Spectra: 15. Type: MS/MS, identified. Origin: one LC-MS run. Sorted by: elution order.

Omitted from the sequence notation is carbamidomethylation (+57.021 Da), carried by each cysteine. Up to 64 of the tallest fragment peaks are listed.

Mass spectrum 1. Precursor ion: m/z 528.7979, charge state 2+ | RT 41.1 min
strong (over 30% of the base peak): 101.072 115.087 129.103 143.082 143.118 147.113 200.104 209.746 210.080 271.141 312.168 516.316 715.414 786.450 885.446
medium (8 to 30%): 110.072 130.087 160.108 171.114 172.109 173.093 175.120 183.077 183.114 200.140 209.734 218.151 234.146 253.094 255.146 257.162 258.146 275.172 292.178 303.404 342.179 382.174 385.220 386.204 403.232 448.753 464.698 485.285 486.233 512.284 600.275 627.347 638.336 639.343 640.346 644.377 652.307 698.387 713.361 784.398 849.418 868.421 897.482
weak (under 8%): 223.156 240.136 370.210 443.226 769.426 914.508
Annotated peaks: {"147.113": "y1 +K", "275.172": "y2 +Q", "403.232": "y3 +Q", "516.316": "y4 +L", "644.377": "y5 +Q", "715.414": "y6 +A", "786.450": "y7 +A", "914.508": "y8 +Q", "143.082": "b2 +AA", "271.141": "b3 +Q", "342.179": "b4 +A", "129.103": "y1-H2O", "130.087": "y1-NH3", "257.162": "y2-H2O", "258.146": "y2-NH3", "385.220": "y3-H2O", "386.204": "y3-NH3", "627.347": "y5-NH3", "698.387": "y6-NH3", "769.426": "y7-NH3", "897.482": "y8-NH3", "115.087": "a2", "370.210": "QLQ internal", "101.072": "Q immonium"}
Hits:
  AAQAAQLQQK (prob. 0.99)
Mods: none | Molecular formula: C44H77N15O15 | Theoretical neutral mass: 1055.5724 Da | Bonds covered: 8 of 9 | Measured neutral mass: 1055.581 Da

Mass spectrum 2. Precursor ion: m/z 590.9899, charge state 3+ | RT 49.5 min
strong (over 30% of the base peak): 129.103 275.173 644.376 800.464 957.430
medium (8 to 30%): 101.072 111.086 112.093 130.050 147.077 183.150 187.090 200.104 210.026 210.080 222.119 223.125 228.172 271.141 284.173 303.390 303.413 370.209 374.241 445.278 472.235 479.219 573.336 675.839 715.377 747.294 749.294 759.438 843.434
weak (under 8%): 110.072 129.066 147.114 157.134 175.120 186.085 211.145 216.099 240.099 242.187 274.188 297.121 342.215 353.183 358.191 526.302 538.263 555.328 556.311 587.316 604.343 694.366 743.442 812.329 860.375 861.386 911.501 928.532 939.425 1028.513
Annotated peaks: {"147.077": "y1 +Q", "275.173": "y2 +K", "374.241": "y3 +V", "445.278": "y4 +A", "573.336": "y5 +Q", "644.376": "y6 +A", "743.442": "y7 +V", "800.464": "y8 +G", "928.532": "y9 +Q", "242.187": "b2 +LK", "587.316": "b7", "715.377": "b8 +Q", "358.191": "b8 2+", "843.434": "b9 +Q", "1028.513": "b11 +QG", "129.066": "y1-H2O", "130.050": "y1-NH3", "556.311": "y5-NH3", "911.501": "y9-NH3", "271.141": "AQA internal", "370.209": "VAQA internal", "101.072": "Q immonium"}
Hits:
  LKGSGSGQQQGVAQAVKQ (prob. 0.99)
Mods: none | Molecular formula: C73H127N25O26 | Theoretical neutral mass: 1769.9384 Da | Bonds covered: 12 of 17 | Measured neutral mass: 1769.948 Da

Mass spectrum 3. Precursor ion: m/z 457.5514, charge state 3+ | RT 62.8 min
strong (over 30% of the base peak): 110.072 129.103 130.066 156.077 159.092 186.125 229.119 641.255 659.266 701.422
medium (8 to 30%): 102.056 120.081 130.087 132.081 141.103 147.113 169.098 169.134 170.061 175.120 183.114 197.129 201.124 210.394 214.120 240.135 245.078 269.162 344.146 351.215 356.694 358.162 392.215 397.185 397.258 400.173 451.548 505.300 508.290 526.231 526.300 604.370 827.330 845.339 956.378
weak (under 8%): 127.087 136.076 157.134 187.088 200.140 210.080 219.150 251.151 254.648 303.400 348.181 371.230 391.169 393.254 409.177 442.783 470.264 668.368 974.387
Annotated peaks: {"156.077": "y1 +H", "269.162": "y2 +I", "397.258": "y3 +K", "526.300": "y4 +E", "356.694": "y5 2+ +W", "659.266": "b5", "845.339": "b6 +W", "974.387": "b7 +E", "251.151": "y2-H2O", "508.290": "y4-H2O", "254.648": "y4-H2O 2+", "348.181": "y5-NH3 2+", "397.185": "b3-H2O", "526.231": "b4-H2O", "641.255": "b5-H2O", "827.330": "b6-H2O", "956.378": "b7-H2O", "102.056": "a1", "451.548": "precursor-H2O 3+", "245.078": "ED internal", "371.230": "EKI internal", "110.072": "H immonium", "159.092": "W immonium"}
Hits:
  EEREDWEKIH (prob. 0.99)
Mods: none | Molecular formula: C59H87N17O21 | Theoretical neutral mass: 1369.6262 Da | Bonds covered: 5 of 9 | Measured neutral mass: 1369.632 Da
Looks chimeric with: NVPVITGSK (2+), giving y1 147.113, b2 214.120, y4 392.215, y5 505.300, y6 604.370, y7 701.422

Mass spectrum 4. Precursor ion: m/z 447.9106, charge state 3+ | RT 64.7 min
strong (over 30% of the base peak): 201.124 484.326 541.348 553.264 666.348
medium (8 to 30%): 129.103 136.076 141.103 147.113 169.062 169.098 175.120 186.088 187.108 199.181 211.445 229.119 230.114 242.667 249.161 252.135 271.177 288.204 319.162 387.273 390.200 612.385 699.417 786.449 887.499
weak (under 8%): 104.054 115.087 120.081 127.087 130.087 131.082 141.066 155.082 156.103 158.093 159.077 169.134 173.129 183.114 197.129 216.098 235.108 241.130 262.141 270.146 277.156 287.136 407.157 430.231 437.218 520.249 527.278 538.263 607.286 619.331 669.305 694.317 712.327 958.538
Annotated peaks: {"175.120": "y1 +R", "288.204": "y2 +L", "387.273": "y3 +V", "484.326": "y4 +P", "242.667": "y4 2+", "541.348": "y5 +G", "271.177": "y5 2+", "612.385": "y6 +A", "699.417": "y7 +S", "786.449": "y8 +S", "887.499": "y9 +T", "958.538": "y10 +A", "186.088": "b2 +AN", "287.136": "b3 +T", "169.062": "b2-NH3", "437.218": "b5-H2O", "538.263": "b6-H2O", "712.327": "b8-H2O", "158.093": "a2", "216.098": "SAG internal", "252.135": "TPA-H2O internal", "270.146": "TPA internal"}
Hits:
  ANTPATSSAGPVLR (prob. 0.99)
Mods: none | Molecular formula: C56H96N18O20 | Theoretical neutral mass: 1340.7048 Da | Bonds covered: 12 of 13 | Measured neutral mass: 1340.710 Da

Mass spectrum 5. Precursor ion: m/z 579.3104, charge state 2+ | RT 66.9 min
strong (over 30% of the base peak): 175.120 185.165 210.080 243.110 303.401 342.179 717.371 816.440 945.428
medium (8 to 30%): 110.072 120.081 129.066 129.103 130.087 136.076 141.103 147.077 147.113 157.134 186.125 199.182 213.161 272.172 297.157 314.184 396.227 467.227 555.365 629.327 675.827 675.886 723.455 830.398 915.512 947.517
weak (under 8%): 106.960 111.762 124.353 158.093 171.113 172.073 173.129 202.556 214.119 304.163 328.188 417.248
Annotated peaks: {"175.120": "y1 +R", "304.163": "y2 +E", "467.227": "y3 +Y", "717.371": "y5 +HL", "816.440": "y6 +V", "915.512": "y7 +V", "129.066": "b2 +AG", "243.110": "b3 +N", "342.179": "b4 +V", "158.093": "y1-NH3", "314.184": "a4", "172.073": "GN internal", "186.125": "NV-CO internal", "214.119": "NV internal", "110.072": "H immonium", "136.076": "Y immonium"}
Hits:
  AGNVVHLYER (prob. 0.99)
Mods: none | Molecular formula: C51H80N16O15 | Theoretical neutral mass: 1156.5989 Da | Bonds covered: 7 of 9 | Measured neutral mass: 1156.606 Da

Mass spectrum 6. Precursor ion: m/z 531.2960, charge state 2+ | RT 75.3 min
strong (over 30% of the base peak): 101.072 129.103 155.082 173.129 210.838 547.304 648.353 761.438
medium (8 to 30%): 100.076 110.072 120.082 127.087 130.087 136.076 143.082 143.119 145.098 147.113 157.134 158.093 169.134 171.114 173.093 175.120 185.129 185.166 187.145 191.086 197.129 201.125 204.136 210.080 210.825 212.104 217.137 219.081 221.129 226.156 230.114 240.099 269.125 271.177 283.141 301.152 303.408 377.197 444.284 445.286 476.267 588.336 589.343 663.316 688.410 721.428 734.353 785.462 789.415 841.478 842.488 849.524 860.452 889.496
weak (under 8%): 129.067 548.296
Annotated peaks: {"175.120": "y1 +R", "377.197": "y3 +AM", "476.267": "y4 +V", "547.304": "y5 +A", "648.353": "y6 +T", "761.438": "y7 +L", "889.496": "y8 +Q", "173.093": "b2 +AT", "301.152": "b3 +Q", "158.093": "y1-NH3", "155.082": "b2-H2O", "283.141": "b3-H2O", "145.098": "a2", "101.072": "Q immonium"}
Hits:
  ATQLTAVAMR (prob. 0.99)
Mods: none | Molecular formula: C44H80N14O14S | Theoretical neutral mass: 1060.5699 Da | Bonds covered: 7 of 9 | Measured neutral mass: 1060.577 Da

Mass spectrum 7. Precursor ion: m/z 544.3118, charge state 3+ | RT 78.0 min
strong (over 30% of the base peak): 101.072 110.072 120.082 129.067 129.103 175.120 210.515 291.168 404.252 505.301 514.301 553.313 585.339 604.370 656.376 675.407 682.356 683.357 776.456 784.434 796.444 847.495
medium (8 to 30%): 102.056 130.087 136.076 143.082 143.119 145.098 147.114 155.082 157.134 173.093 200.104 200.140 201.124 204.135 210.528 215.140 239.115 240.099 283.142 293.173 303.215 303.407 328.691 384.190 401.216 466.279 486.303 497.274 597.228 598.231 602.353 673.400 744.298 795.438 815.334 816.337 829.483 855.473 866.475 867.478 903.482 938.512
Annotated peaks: {"147.114": "y1 +K", "204.135": "y2 +G", "291.168": "y3 +S", "404.252": "y4 +I", "505.301": "y5 +T", "604.370": "y6 +V", "675.407": "y7 +A", "776.456": "y8 +T", "847.495": "y9 +A", "401.216": "b4", "514.301": "b5 +I", "585.339": "b6 +A", "293.173": "b6 2+", "656.376": "b7 +A", "328.691": "b7 2+", "784.434": "b8 +Q", "855.473": "b9 +A", "129.103": "y1-H2O", "130.087": "y1-NH3", "829.483": "y9-H2O", "384.190": "b4-NH3", "497.274": "b5-NH3", "938.512": "b10-H2O", "486.303": "a5", "143.082": "AA internal", "145.098": "AT-CO internal", "155.082": "AT-H2O internal", "173.093": "AT internal", "200.104": "AQ internal", "201.124": "VT internal", "215.140": "TI internal", "101.072": "Q immonium"}
Hits:
  KGTNIAAQATAVTISGK (prob. 0.99)
Mods: none | Molecular formula: C69H123N21O24 | Theoretical neutral mass: 1629.9050 Da | Bonds covered: 13 of 16 | Measured neutral mass: 1629.914 Da

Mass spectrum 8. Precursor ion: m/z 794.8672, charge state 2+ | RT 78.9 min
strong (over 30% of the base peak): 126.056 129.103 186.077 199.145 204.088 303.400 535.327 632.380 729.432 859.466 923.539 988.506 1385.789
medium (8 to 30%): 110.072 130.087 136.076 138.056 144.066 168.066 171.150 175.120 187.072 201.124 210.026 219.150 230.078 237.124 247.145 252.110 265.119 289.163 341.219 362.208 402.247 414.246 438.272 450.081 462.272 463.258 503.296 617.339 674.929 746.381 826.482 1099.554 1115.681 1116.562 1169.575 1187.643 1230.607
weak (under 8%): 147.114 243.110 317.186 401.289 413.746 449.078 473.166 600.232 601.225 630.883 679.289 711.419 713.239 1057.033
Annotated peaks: {"175.120": "y1 +R", "289.163": "y2 +N", "402.247": "y3 +L", "503.296": "y4 +T", "617.339": "y5 +N", "746.381": "y6 +E", "859.466": "y7 +L", "988.506": "y8 +E", "1116.562": "y9 +Q", "1230.607": "y10 +N", "230.078": "b3 +DGG", "473.166": "b5 +EN", "601.225": "b6 +Q", "713.239": "b7-NH3"}
Hits:
  DGGENQELENTLNR (prob. 0.99)
Mods: none | Molecular formula: C62H101N21O28 | Theoretical neutral mass: 1587.7125 Da | Bonds covered: 11 of 13 | Measured neutral mass: 1587.720 Da

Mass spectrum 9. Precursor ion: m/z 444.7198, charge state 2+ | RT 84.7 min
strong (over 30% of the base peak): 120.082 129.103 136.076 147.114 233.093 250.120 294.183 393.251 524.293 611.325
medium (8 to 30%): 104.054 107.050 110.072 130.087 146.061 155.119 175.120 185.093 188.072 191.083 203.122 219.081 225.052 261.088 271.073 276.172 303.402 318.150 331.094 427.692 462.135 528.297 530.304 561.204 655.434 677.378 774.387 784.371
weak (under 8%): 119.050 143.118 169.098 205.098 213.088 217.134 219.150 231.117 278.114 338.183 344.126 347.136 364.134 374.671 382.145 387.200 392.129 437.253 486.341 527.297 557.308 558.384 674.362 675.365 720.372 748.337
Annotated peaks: {"147.114": "y1 +K", "294.183": "y2 +F", "393.251": "y3 +V", "524.293": "y4 +M", "611.325": "y5 +S", "774.387": "y6 +Y", "278.114": "b2 +NY", "129.103": "y1-H2O", "130.087": "y1-NH3", "276.172": "y2-H2O", "261.088": "b2-NH3", "347.136": "b3-H2O", "250.120": "a2", "203.122": "MV-CO internal", "219.081": "SM internal", "231.117": "MV internal", "318.150": "SMV internal", "364.134": "YSM-H2O internal", "382.145": "YSM internal", "104.054": "M immonium", "120.082": "F immonium", "136.076": "Y immonium"}
Hits:
  NYSMVFK (prob. 0.99)
Mods: none | Molecular formula: C41H61N9O11S | Theoretical neutral mass: 887.4211 Da | Bonds covered: 6 of 6 | Measured neutral mass: 887.425 Da

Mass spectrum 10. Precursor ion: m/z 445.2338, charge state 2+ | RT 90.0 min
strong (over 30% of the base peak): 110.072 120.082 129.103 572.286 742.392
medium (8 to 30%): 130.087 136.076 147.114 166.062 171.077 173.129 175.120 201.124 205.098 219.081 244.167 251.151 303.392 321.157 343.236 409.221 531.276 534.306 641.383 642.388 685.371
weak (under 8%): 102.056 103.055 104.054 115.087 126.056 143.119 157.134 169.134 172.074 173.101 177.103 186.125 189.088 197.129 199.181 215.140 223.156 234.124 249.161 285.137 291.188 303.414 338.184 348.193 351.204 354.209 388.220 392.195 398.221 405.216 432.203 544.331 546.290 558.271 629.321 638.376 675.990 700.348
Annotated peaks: {"175.120": "y1 +R", "338.184": "y2 +Y", "409.221": "y3 +A", "572.286": "y4 +Y", "685.371": "y5 +I", "742.392": "y6 +G", "205.098": "b2 +FG", "321.157": "y2-NH3", "392.195": "y3-NH3", "177.103": "a2", "348.193": "IYA internal", "405.216": "GIYA internal", "120.082": "F immonium", "136.076": "Y immonium"}
Hits:
  FGIYAYR (prob. 0.99)
Mods: none | Molecular formula: C44H60N10O10 | Theoretical neutral mass: 888.4494 Da | Bonds covered: 6 of 6 | Measured neutral mass: 888.453 Da

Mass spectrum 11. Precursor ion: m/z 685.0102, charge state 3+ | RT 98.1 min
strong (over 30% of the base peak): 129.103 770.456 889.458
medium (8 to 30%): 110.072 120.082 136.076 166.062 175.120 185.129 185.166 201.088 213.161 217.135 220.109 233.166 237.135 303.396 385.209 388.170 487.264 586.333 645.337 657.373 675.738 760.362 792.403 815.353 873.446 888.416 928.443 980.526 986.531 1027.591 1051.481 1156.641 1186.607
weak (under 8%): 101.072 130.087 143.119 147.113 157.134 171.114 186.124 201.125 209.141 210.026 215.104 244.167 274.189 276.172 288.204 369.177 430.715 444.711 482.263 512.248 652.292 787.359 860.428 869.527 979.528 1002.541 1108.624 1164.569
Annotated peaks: {"175.120": "y1 +R", "274.189": "y2 +V", "645.337": "y6", "792.403": "y7 +F", "889.458": "y8 +P", "1002.541": "y9 +I", "860.428": "y15 2+", "237.135": "b2 +VH", "388.170": "b7 2+", "888.416": "b8 +L", "444.711": "b8 2+", "1051.481": "b9 +Y", "1164.569": "b10 +I", "209.141": "a2", "652.292": "PSHGCL internal", "101.072": "Q immonium", "110.072": "H immonium", "120.082": "F immonium", "136.076": "Y immonium"}
Hits:
  VHPSHGCLYIPFGGQEVR (prob. 0.99)
Mods: only the fixed ones | Molecular formula: C92H137N27O25S | Theoretical neutral mass: 2052.0000 Da | Bonds covered: 10 of 17 | Measured neutral mass: 2052.009 Da
Looks chimeric with: IAAEILNNEDLR (2+), giving b2 185.129, y2 288.204, b4 385.209, y6 760.362, y7 873.446, y8 986.531, y10 1186.607

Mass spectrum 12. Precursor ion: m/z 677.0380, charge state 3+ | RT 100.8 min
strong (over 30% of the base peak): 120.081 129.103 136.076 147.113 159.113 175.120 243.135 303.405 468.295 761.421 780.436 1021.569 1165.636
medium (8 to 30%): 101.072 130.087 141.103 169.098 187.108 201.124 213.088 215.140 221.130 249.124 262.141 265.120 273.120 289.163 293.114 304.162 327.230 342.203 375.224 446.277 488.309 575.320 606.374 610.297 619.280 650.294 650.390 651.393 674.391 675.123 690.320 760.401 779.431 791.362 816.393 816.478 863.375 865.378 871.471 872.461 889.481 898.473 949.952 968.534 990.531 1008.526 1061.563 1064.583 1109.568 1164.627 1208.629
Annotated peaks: {"147.113": "y1 +K", "262.141": "y2 +D", "375.224": "y3 +L", "488.309": "y4 +L", "674.391": "y5 +W", "761.421": "y6 +S", "889.481": "y7 +Q", "990.531": "y8 +T", "1061.563": "y9 +A", "606.374": "b5", "968.534": "b8 +FTN", "129.103": "y1-H2O", "130.087": "y1-NH3", "871.471": "y7-H2O", "872.461": "y7-NH3", "1021.569": "b9-H2O", "342.203": "LLD internal", "101.072": "Q immonium", "120.081": "F immonium"}
Hits:
  LKQHVFTNATQSWLLDK (prob. 0.99)
Mods: none | Molecular formula: C93H145N25O26 | Theoretical neutral mass: 2028.0793 Da | Bonds covered: 10 of 16 | Measured neutral mass: 2028.092 Da

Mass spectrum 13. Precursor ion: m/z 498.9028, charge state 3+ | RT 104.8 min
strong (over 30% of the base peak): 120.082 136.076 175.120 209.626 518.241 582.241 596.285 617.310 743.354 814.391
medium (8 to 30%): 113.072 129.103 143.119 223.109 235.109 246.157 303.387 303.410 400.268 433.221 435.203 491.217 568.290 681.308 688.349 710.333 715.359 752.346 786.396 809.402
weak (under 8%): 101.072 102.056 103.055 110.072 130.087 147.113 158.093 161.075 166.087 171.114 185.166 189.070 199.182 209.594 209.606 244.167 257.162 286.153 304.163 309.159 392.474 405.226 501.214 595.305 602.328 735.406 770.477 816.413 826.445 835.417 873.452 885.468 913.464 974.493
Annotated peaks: {"175.120": "y1 +R", "304.163": "y2 +E", "435.203": "y3 +M", "582.241": "y4 +M[Oxidation]", "681.308": "y5 +V", "752.346": "y6 +A", "286.153": "b2 +RE", "433.221": "b3 +F", "596.285": "b4 +Y", "743.354": "b5 +F", "814.391": "b6 +A", "913.464": "b7 +V", "158.093": "y1-NH3", "209.594": "y3-NH3 2+", "518.241": "y4-CH4SO", "617.310": "y5-CH4SO", "688.349": "y6-CH4SO", "835.417": "y7-CH4SO", "405.226": "a3", "568.290": "a4", "715.359": "a5", "786.396": "a6", "885.468": "a7", "143.119": "AV-CO internal", "171.114": "AV internal", "102.056": "E immonium", "120.082": "F immonium", "136.076": "Y immonium"}
Hits:
  REFYFAVM[Oxidation]MER (prob. 0.95)
Mods: oxidation on M8 | Molecular formula: C67H99N17O18S2 | Theoretical neutral mass: 1493.6795 Da | Bonds covered: 9 of 10 | Measured neutral mass: 1493.687 Da

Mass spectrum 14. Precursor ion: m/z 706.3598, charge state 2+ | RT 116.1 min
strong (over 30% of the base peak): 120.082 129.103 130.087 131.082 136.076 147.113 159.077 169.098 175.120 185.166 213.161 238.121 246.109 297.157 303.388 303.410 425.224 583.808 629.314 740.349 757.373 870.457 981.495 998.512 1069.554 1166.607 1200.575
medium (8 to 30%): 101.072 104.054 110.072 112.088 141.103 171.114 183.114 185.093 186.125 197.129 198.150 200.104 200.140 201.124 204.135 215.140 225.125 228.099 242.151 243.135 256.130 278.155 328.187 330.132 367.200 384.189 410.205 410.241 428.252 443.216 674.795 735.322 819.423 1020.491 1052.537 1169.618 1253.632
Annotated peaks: {"147.113": "y1 +K", "278.155": "y2 +M", "425.224": "y3 +F", "629.314": "y5 +GF", "757.373": "y6 +Q", "870.457": "y7 +I", "998.512": "y8 +Q", "1069.554": "y9 +A", "1166.607": "y10 +P", "583.808": "y10 2+", "1253.632": "y11 +S", "159.077": "b2 +SA", "246.109": "b3 +S", "129.103": "y1-H2O", "130.087": "y1-NH3", "740.349": "y6-NH3", "981.495": "y8-NH3", "228.099": "b3-H2O", "131.082": "a2", "141.103": "PA-CO internal", "169.098": "PA internal", "185.093": "SP internal", "200.104": "AQ internal", "238.121": "ASP-H2O internal", "242.151": "QI internal", "256.130": "ASP internal", "297.157": "PAQ internal", "384.189": "SPAQ internal", "410.241": "PAQI internal", "101.072": "Q immonium", "104.054": "M immonium", "120.082": "F immonium"}
Hits:
  SASPAQIQGFFMK (prob. 0.99)
Mods: none | Molecular formula: C64H98N16O18S | Theoretical neutral mass: 1410.6966 Da | Bonds covered: 10 of 12 | Measured neutral mass: 1410.705 Da
Looks chimeric with: LVDDVIYEVYGK (2+), giving y2 204.135, b2 213.161, b3 328.187, y3 367.200, b4 443.216, y10 1200.575

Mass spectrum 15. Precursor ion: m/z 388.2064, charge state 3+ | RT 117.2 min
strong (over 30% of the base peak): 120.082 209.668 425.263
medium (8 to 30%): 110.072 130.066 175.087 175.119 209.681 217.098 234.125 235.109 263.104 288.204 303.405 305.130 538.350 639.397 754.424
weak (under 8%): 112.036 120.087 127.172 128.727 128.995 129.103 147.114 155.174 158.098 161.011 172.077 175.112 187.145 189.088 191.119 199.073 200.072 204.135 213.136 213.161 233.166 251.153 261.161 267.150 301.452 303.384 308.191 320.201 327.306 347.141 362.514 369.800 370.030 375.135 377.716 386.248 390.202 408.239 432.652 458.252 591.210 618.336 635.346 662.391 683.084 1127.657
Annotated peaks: {"175.119": "y1 +R", "288.204": "y2 +I", "425.263": "y3 +H", "213.136": "y3 2+", "538.350": "y4 +L", "639.397": "y5 +T", "320.201": "y5 2+", "754.424": "y6 +D", "377.716": "y6 2+", "408.239": "y3-NH3", "234.125": "a2", "235.109": "FD-CO internal", "251.153": "LH internal", "263.104": "FD internal", "110.072": "H immonium", "120.082": "F immonium"}
Hits:
  NFFDTLHIR (prob. 0.99)
Mods: none | Molecular formula: C54H79N15O14 | Theoretical neutral mass: 1161.5931 Da | Bonds covered: 6 of 8 | Measured neutral mass: 1161.597 Da

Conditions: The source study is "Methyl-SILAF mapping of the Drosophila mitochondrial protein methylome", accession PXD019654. Organism(s): Drosophila melanogaster. Digestion enzyme: trypsin. The peptide ions were fragmented by HCD.